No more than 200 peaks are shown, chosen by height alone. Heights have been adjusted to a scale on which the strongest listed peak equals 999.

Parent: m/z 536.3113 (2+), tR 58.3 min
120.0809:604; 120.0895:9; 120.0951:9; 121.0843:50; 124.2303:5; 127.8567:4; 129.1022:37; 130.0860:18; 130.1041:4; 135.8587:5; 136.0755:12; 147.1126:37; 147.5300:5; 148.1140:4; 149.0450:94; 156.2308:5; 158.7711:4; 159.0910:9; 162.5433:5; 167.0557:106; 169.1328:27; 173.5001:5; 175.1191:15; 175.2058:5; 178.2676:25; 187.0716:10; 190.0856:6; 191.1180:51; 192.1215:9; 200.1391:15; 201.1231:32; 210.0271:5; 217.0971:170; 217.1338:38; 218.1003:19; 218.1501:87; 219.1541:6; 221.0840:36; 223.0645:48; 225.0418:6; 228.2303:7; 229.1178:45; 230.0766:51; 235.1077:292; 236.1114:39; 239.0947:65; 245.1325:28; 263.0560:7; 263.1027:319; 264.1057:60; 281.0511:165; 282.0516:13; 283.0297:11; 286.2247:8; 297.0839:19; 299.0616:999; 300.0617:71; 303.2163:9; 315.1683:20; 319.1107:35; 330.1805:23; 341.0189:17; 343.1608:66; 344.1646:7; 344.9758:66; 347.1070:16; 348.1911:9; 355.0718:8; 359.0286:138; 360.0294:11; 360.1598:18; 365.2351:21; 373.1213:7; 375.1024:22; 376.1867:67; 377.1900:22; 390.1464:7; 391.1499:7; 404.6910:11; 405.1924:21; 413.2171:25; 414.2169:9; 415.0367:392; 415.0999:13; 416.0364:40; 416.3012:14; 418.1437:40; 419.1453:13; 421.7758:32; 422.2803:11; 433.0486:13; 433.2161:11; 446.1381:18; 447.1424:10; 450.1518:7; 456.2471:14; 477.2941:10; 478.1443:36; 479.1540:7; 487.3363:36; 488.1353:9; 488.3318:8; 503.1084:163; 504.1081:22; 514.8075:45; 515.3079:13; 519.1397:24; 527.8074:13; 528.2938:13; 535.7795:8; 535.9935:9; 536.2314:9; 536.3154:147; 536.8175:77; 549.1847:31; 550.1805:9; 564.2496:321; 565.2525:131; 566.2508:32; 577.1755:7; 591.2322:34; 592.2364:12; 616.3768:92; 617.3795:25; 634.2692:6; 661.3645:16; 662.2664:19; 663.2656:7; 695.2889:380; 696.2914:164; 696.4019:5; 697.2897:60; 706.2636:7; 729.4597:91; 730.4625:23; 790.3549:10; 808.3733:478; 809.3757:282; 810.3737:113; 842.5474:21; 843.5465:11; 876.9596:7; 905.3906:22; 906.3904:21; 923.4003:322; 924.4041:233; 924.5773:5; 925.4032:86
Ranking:
- [+43.0058]-GELLEAIKR (prob. 0.35)
- something else (prob. 0.65)
Measured neutral mass: 1070.608 Da
Annotation: y1 at 175.1191; b2 at 230.0766; y2 at 303.2163; a3 at 315.1683; b3 at 343.1608; b3 13C at 344.1646; y6++ at 365.2351; y3 at 416.3012; y7++ at 421.7758; y7++ 13C at 422.2803; b4 at 456.2471; y8-H2O++ at 477.2941; y4 at 487.3363; precursor++ at 536.3154; precursor++ 13C at 536.8175; y5 at 616.3768; y5 13C at 617.3795; y6 at 729.4597; y6 13C at 730.4625; y7 at 842.5474; y7 13C at 843.5465

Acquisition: This one is from Mus musculus. 80S monosomes isolated; proteins extracted in urea buffer, trypsin digested, desalted on tC18 Sep-Pak; nanoLC (Easy-nLC 1200, PepMap C18 trap and 25 cm analytical column) coupled to Orbitrap Fusion Lumos. Sample conditions: material: brain; time: adult; extract: 80S ribosome (monosome) proteins. Protease used: trypsin. Instrument: Orbitrap Fusion Lumos, HCD.